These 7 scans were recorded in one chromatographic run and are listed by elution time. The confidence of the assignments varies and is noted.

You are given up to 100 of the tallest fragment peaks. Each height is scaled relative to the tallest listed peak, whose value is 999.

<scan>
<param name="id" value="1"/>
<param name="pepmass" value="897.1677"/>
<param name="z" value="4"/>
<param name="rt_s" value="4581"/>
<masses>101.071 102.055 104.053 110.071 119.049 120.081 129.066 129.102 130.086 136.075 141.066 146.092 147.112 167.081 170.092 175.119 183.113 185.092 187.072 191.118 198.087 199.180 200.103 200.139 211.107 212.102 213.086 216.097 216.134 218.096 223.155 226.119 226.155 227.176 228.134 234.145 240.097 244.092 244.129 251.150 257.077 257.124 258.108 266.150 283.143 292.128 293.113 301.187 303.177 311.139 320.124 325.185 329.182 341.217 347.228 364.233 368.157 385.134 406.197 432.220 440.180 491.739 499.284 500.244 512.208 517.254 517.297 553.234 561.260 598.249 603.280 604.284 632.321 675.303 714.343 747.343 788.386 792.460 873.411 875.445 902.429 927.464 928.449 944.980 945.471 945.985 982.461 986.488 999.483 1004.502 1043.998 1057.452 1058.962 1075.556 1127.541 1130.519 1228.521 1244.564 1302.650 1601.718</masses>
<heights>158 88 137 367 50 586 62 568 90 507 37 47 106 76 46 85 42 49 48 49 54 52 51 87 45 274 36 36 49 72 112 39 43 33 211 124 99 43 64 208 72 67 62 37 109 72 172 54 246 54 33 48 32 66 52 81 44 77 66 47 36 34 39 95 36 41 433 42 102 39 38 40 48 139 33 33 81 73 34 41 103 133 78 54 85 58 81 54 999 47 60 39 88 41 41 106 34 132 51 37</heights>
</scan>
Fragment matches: 175.119 -> y1, 303.177 -> y2, 432.220 -> y3, 561.260 -> y4, 675.303 -> y5, 788.386 -> y6, 902.429 -> y7, 999.483 -> y8, 500.244 -> y8^2+, 1130.519 -> y9, 1244.564 -> y10, 187.072 -> b2, 258.108 -> b3, 982.461 -> y8-NH3, 873.411 -> y14-NH3^2+, 240.097 -> b3-H2O, 368.157 -> b4-H2O, 325.185 -> PNL internal, 341.217 -> ILN internal, 406.197 -> YEI internal, 440.180 -> FYE internal, 101.071 -> Q immonium, 102.055 -> E immonium, 104.053 -> M immonium, 120.081 -> F immonium, 136.075 -> Y immonium
Best match: ADAQQN[+0.9840]KFNKDQQSAFYEILNMPNLNEEQR picked at isotope +1
Est. probability: 0.10
Other candidates: ADAQQN[+0.9840]KFN[+0.9840]KDQQSAFYEILNMPNLNEEQR, probability 0.10; ADAQQN[+0.9840]KFNKDQQ[+0.9840]SAFYEILNMPNLNEEQR, probability 0.10; ADAQQNKFN[+0.9840]KDQQ[+0.9840]SAFYEILNMPNLNEEQR, probability 0.05; another sequence or form, probability 0.65

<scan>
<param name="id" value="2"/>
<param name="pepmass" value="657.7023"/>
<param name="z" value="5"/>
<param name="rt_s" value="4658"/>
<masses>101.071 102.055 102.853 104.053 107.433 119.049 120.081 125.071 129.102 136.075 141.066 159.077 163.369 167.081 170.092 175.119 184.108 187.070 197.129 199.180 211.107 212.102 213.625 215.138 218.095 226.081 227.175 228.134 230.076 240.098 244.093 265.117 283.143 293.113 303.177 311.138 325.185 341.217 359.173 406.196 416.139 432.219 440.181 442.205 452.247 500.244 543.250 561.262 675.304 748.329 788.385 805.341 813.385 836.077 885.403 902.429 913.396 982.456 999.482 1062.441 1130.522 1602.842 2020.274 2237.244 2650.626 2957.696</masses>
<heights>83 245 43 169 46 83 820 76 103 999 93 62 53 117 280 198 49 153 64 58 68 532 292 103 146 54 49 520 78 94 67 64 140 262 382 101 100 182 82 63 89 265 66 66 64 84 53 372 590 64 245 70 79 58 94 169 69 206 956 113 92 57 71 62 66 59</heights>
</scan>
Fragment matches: 175.119 -> y1, 303.177 -> y2, 432.219 -> y3, 561.262 -> y4, 675.304 -> y5, 788.385 -> y6, 902.429 -> y7, 999.482 -> y8, 500.244 -> y8^2+, 1130.522 -> y9, 187.070 -> b2, 416.139 -> b4, 805.341 -> b7, 1062.441 -> b9, 543.250 -> y4-H2O, 885.403 -> y7-NH3, 982.456 -> y8-NH3, 159.077 -> a2, 184.108 -> PN-CO internal, 199.180 -> IL-CO internal, 212.102 -> PN internal, 226.081 -> NE-H2O internal, 227.175 -> IL internal, 228.134 -> LN internal, 230.076 -> DN internal, 244.093 -> NE internal, 265.117 -> YE-CO internal, 283.143 -> FY-CO internal, 293.113 -> YE internal, 311.138 -> FY internal, 325.185 -> PNL internal, 341.217 -> ILN internal, 359.173 -> LNM internal, 406.196 -> YEI internal, 440.181 -> FYE internal, 442.205 -> QQNA internal, 101.071 -> Q immonium, 102.055 -> E immonium, 104.053 -> M immonium, 120.081 -> F immonium, 136.075 -> Y immonium
Best match: ADNN[+0.9840]FNKEQQNAFYEILNMPNLNEEQR
Est. probability: 0.55
Other candidates: ADN[+0.9840]NFNKEQQNAFYEILNMPNLNEEQR, probability 0.40
Same sequence; the site is what is uncertain.
Protein: Immunoglobulin G-binding protein A (spa, P38507)
Location: 154-180

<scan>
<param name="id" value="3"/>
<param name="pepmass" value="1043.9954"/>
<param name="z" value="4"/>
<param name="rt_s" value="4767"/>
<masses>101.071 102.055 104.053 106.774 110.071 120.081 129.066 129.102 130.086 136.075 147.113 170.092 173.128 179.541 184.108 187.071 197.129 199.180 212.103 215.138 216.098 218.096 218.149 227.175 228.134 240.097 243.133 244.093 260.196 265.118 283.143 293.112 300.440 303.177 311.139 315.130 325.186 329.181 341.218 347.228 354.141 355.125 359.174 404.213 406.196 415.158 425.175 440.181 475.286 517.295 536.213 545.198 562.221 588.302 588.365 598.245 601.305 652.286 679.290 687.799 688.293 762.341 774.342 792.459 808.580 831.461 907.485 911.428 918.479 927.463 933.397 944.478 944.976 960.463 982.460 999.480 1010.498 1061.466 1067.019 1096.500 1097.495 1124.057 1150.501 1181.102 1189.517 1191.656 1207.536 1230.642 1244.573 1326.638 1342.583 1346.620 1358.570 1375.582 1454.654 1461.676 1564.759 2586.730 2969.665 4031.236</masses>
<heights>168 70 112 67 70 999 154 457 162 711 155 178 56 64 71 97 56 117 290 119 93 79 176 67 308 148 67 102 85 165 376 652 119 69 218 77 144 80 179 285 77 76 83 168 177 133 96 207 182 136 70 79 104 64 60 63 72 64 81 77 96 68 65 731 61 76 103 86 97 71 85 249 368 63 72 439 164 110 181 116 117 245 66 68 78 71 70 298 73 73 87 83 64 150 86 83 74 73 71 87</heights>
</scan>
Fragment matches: 147.113 -> y1, 260.196 -> y2, 347.228 -> y3, 475.286 -> y4, 588.365 -> y5, 792.459 -> y7, 907.485 -> y8, 1191.656 -> y10, 1564.759 -> y13, 944.976 -> y16^2+, 1010.498 -> y17^2+, 1124.057 -> y19^2+, 1326.638 -> y22^2+, 187.071 -> b2, 415.158 -> b4, 562.221 -> b5, 933.397 -> b8, 1061.466 -> b9, 1189.517 -> b10, 652.286 -> b11^2+, 687.799 -> b12^2+, 129.102 -> y1-H2O, 130.086 -> y1-NH3, 545.198 -> b5-NH3, 679.290 -> b12-NH3^2+, 325.186 -> PNL internal, 329.181 -> IQS internal, 341.218 -> ILN internal, 359.174 -> LNM internal, 406.196 -> YEI internal, 440.181 -> FYE internal, 101.071 -> Q immonium, 102.055 -> E immonium, 104.053 -> M immonium, 120.081 -> F immonium, 136.075 -> Y immonium
Best match: ADNNFNKEQQNAFYEILNMPNLN[+0.9840]EEQRN[+0.9840]GFIQSLK
Est. probability: 0.80
Other candidates: ADNNFNKEQQNAFYEILNMPNLNEEQ[+0.9840]RN[+0.9840]GFIQSLK, probability 0.05; ADNNFNKEQQNAFYEILNMPN[+0.9840]LNEEQRN[+0.9840]GFIQSLK, probability 0.05
Same sequence; the site is what is uncertain.
Protein: Immunoglobulin G-binding protein A (spa, P38507)
Location: 154-188

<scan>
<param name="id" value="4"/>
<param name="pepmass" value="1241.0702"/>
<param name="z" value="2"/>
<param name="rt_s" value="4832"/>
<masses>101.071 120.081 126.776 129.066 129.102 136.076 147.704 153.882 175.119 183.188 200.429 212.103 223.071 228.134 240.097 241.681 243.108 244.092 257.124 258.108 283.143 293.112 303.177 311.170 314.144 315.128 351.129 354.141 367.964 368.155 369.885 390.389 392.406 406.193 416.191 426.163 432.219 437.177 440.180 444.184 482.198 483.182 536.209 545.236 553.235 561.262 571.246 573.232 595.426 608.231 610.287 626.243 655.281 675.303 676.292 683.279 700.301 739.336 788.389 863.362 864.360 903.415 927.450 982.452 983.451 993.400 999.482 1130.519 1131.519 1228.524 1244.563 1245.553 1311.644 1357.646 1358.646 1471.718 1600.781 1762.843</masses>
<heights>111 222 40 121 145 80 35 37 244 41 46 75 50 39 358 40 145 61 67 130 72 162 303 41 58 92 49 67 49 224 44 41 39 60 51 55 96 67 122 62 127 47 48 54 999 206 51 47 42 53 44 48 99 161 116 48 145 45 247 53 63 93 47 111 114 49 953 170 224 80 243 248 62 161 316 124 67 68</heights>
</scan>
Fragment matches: 175.119 -> y1, 303.177 -> y2, 432.219 -> y3, 561.262 -> y4, 675.303 -> y5, 788.389 -> y6, 999.482 -> y8, 1130.519 -> y9, 1245.553 -> y10, 1358.646 -> y11, 1471.718 -> y12, 258.108 -> b2, 571.246 -> b5, 982.452 -> y8-NH3, 1228.524 -> y10-NH3, 240.097 -> b2-H2O, 368.155 -> b3-H2O, 482.198 -> b4-H2O, 483.182 -> b4-NH3, 553.235 -> b5-H2O, 700.301 -> b6-H2O, 863.362 -> b7-H2O, 993.400 -> b8-NH3, 212.103 -> PN internal, 228.134 -> NL internal, 243.108 -> QN internal, 244.092 -> NE internal, 257.124 -> QQ internal, 293.112 -> YE internal, 314.144 -> QNA internal, 406.193 -> YEI internal, 440.180 -> FYE internal, 101.071 -> Q immonium, 120.081 -> F immonium, 136.076 -> Y immonium, 983.451 -> y8-NH3 isotope, 1131.519 -> y9 isotope
Best match: EQQNAFYEILN[+0.9840]MPNLNEEQR
Est. probability: 0.95
Chemical formula: C106H161N29O38S
Intensity explained: 72%
Protein: Immunoglobulin G-binding protein A (spa, P38507)
Location: 161-180
Residues the ladder does not order: E1-Q2, Q3-A5, F6-E8, P13-N14

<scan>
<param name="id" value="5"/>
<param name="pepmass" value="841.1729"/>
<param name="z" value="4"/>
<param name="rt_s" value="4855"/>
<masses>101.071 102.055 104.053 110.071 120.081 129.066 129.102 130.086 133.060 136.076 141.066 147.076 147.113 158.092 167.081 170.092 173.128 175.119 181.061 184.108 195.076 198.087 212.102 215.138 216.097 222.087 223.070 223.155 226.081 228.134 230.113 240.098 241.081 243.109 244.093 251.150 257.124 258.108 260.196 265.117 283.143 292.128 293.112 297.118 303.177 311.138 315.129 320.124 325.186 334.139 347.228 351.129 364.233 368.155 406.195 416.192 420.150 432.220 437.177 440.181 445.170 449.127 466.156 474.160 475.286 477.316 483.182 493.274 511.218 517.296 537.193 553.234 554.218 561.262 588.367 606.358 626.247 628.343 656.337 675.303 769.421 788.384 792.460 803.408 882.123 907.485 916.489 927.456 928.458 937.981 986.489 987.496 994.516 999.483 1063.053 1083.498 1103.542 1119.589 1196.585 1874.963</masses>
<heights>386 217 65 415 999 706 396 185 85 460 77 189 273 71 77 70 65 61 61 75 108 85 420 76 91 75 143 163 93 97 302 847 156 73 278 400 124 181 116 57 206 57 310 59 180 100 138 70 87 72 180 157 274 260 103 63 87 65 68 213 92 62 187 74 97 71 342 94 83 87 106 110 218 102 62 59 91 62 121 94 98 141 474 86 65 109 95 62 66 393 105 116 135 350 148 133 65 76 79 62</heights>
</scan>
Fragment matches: 147.113 -> y1, 260.196 -> y2, 347.228 -> y3, 475.286 -> y4, 588.367 -> y5, 792.460 -> y7, 907.485 -> y8, 1874.963 -> y16, 937.981 -> y16^2+, 994.516 -> y17^2+, 1063.053 -> y18^2+, 1119.589 -> y19^2+, 258.108 -> b2, 129.102 -> y1-H2O, 130.086 -> y1-NH3, 240.098 -> b2-H2O, 241.081 -> b2-NH3, 368.155 -> b3-H2O, 483.182 -> b4-NH3, 553.234 -> b5-H2O, 554.218 -> b5-NH3, 102.055 -> a1, 230.113 -> a2, 184.108 -> PN-CO internal, 198.087 -> QS-H2O internal, 212.102 -> PN internal, 215.138 -> LT internal, 216.097 -> QS internal, 223.155 -> LH-CO internal, 228.134 -> NL internal, 243.109 -> QN internal, 251.150 -> LH internal, 257.124 -> QQ internal, 265.117 -> YE-CO internal, 283.143 -> FY-CO internal, 293.112 -> YE internal, 311.138 -> FY internal, 320.124 -> N[+0.9840]GF internal, 325.186 -> LPN internal, 364.233 -> ILH internal, 406.195 -> YEI internal, 440.181 -> FYE internal, 477.316 -> ILHL internal, 493.274 -> EILH internal, 511.218 -> AFYE internal, 101.071 -> Q immonium, 110.071 -> H immonium, 120.081 -> F immonium, 136.076 -> Y immonium
Best match: EQQNAFYEILHLPNLTEEQRN[+0.9840]GFIQSLK picked at isotope +1
Est. probability: 0.50
Other candidates: EQQN[+0.9840]AFYEILHLPNLTEEQRN[+0.9840]GFIQSLK, probability 0.30; another sequence or form, probability 0.20
The 1 Da shift has two readings: isotope or deamidation.
Protein: Immunoglobulin G-binding protein A (spa, P38507)
Location: 277-304

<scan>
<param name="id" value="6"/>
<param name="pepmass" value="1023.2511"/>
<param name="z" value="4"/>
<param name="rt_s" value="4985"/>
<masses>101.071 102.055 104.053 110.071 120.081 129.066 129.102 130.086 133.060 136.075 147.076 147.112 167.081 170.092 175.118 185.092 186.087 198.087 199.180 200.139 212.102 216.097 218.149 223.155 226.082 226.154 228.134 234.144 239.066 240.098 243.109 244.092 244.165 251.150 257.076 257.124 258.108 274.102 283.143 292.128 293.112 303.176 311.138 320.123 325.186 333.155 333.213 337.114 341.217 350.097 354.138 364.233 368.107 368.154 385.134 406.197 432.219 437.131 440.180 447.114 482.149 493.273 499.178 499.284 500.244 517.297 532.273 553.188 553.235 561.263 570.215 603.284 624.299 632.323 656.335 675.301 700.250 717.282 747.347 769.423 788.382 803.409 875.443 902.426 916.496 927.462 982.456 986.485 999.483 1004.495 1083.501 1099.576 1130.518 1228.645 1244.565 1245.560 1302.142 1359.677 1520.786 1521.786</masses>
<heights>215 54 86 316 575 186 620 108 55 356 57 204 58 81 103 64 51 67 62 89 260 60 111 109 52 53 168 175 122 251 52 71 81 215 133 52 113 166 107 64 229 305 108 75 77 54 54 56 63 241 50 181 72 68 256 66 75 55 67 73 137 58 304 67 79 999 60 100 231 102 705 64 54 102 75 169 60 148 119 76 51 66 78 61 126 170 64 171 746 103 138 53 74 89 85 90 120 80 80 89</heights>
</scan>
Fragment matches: 147.112 -> y1, 234.144 -> y2, 333.213 -> y3, 517.297 -> y5, 632.323 -> y6, 747.347 -> y7, 875.443 -> y8, 1520.786 -> y14, 258.108 -> b2, 129.102 -> y1-H2O, 130.086 -> y1-NH3, 499.284 -> y5-H2O, 240.098 -> b2-H2O, 368.154 -> b3-H2O, 553.235 -> b5-H2O, 102.055 -> a1, 320.123 -> N[+0.9840]GF internal, 333.155 -> NAF internal, 364.233 -> ILH internal, 406.197 -> YEI internal, 440.180 -> FYE internal, 493.273 -> EILH internal, 101.071 -> Q immonium, 110.071 -> H immonium, 120.081 -> F immonium, 136.075 -> Y immonium, 1521.786 -> y14 isotope
Best match: EQQNAFYEILHLPN[+0.9840]LTEEQRN[+0.9840]GFIQSLKDDPSVSK
Est. probability: 0.35
Other candidates: EQQNAFYEILHLPNLTEEQ[+0.9840]RN[+0.9840]GFIQSLKDDPSVSK, probability 0.15; EQQNAFYEILHLPNLTEEQRN[+0.9840]GFIQ[+0.9840]SLKDDPSVSK, probability 0.10; EQQNAFYEILHLPNLTEEQRNGFIQ[+0.9840]SLKDDPSVSK picked at isotope +1, probability 0.10; another sequence or form, probability 0.30

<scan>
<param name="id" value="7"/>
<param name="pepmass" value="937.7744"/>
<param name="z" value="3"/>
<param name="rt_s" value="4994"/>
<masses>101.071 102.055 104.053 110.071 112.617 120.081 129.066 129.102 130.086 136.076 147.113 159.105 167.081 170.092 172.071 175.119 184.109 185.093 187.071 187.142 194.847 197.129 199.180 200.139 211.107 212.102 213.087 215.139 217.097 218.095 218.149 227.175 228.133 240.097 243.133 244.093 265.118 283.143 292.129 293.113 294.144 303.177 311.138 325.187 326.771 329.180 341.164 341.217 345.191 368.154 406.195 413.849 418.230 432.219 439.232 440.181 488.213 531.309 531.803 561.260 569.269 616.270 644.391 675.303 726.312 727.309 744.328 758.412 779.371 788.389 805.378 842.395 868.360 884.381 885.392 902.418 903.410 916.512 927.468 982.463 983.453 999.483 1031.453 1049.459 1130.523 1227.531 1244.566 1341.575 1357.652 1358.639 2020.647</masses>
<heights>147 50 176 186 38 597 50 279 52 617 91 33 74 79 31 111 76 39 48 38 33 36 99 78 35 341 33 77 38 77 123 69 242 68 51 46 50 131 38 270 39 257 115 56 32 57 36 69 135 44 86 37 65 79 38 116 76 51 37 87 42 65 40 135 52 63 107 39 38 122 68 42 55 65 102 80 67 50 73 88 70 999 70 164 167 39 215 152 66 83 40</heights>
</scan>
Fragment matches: 175.119 -> y1, 303.177 -> y2, 432.219 -> y3, 561.260 -> y4, 675.303 -> y5, 788.389 -> y6, 999.483 -> y8, 1130.523 -> y9, 1244.566 -> y10, 1357.652 -> y11, 488.213 -> b4, 616.270 -> b5, 744.328 -> b6, 1049.459 -> b9, 1341.575 -> b11, 982.463 -> y8-NH3, 1227.531 -> y10-NH3, 726.312 -> b6-H2O, 727.309 -> b6-NH3, 884.381 -> b8-H2O, 1031.453 -> b9-H2O, 217.097 -> a2, 345.191 -> a3, 184.109 -> PN-CO internal, 199.180 -> IL-CO internal, 200.139 -> LN-CO internal, 212.102 -> PN internal, 215.139 -> EI-CO internal, 227.175 -> IL internal, 228.133 -> LN internal, 243.133 -> EI internal, 244.093 -> DQ internal, 265.118 -> YE-CO internal, 283.143 -> FY-CO internal, 293.113 -> YE internal, 311.138 -> FY internal, 325.187 -> PNL internal, 341.217 -> ILN internal, 406.195 -> YEI internal, 439.232 -> PNLN internal, 440.181 -> FYE internal, 101.071 -> Q immonium, 102.055 -> E immonium, 104.053 -> M immonium, 120.081 -> F immonium, 136.076 -> Y immonium
Best match: FN[-17.0265]KDQQSAFYEILNMPNLNEEQR
Est. probability: 0.60
Other candidates: FNKDQ[-17.0265]QSAFYEILNMPNLNEEQR, probability 0.10; another sequence or form, probability 0.30
Same sequence; the site is what is uncertain.

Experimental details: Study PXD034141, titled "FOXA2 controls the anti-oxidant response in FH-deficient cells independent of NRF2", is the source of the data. This sample is of Mus musculus origin. The sample was digested using trypsin. Acquired on Q Exactive HF with HCD.